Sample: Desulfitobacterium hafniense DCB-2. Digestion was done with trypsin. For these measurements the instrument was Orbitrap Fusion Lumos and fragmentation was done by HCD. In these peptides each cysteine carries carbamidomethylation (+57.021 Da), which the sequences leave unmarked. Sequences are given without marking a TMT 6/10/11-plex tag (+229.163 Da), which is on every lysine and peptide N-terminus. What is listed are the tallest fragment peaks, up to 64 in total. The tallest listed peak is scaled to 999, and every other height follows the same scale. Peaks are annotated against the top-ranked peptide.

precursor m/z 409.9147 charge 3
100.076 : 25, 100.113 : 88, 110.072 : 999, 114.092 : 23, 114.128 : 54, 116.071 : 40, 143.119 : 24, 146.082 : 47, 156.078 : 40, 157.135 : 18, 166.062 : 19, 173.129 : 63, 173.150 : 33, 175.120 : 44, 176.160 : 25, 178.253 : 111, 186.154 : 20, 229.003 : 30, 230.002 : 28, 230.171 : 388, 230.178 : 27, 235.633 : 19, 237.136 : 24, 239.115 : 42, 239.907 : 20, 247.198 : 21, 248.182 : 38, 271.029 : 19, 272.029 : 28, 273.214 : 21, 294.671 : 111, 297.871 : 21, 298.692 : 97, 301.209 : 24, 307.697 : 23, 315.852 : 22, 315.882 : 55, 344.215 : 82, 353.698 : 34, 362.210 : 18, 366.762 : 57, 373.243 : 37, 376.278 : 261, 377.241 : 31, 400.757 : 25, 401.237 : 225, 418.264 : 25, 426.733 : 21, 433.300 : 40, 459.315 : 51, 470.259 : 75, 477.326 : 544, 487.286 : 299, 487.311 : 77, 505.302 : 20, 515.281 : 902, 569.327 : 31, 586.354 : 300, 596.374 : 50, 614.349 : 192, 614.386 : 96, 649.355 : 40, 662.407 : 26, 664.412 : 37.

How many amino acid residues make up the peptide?
It has 7 residues.

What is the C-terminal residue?
K, lysine.

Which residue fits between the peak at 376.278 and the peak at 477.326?
Gap 101.048: threonine (T), residue mass 101.048.

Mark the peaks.
110.072 is Imm-H | 230.171 is tag ion | 237.136 is int VH | 239.115 is int HT | 298.692 is y3-18^2 | 307.697 is y3^2 | 344.215 is b1 | 373.243 is a2 | 376.278 is y1 | 401.237 is b2 | 426.733 is b6^2 | 459.315 is y2-18 | 477.326 is y2 | 487.286 is a3 | 515.281 is b3 | 586.354 is a4 | 596.374 is y3-18 | 614.349 is b4 | 614.386 is y3

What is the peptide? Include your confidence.
#1 NGNVHTK (secure, 99%)

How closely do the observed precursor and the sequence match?
Expected m/z 409.9118; deviation +7.0 ppm.

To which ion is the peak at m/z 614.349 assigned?
The annotation at m/z 614.349 is b4, which stands for the first 4 residues (NGNV), charge 1+.

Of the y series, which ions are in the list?
y1, y2 and y3.